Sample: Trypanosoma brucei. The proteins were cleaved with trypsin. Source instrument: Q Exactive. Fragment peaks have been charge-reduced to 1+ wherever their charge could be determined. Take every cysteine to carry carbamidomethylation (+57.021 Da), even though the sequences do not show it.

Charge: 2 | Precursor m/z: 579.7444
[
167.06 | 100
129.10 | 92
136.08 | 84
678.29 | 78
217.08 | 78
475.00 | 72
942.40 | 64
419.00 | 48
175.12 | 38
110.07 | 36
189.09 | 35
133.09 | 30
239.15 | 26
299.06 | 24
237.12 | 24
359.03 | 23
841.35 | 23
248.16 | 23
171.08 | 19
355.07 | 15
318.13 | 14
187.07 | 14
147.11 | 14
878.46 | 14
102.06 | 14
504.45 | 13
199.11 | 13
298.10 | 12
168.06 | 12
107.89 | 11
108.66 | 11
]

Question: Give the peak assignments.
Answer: y1 +K 147.11, y2 +T 248.16, y6 678.29, y7 +Y 841.35, y8 +T 942.40, b2 +TD 217.08, b3 +T 318.13, y1-H2O 129.10, a2 189.09, imm E 102.06, imm Y 136.08

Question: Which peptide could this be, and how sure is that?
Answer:
1) TDTYDDAETK, probability 0.99

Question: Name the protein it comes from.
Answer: Nucleoporin, putative (Tb11.03.0140, Q387F2), residues 1432 to 1441.

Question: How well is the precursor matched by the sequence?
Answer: theoretical_mz=579.7435; error=+1.6 ppm.

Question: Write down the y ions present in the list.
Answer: y1, y2, y6, y7 and y8.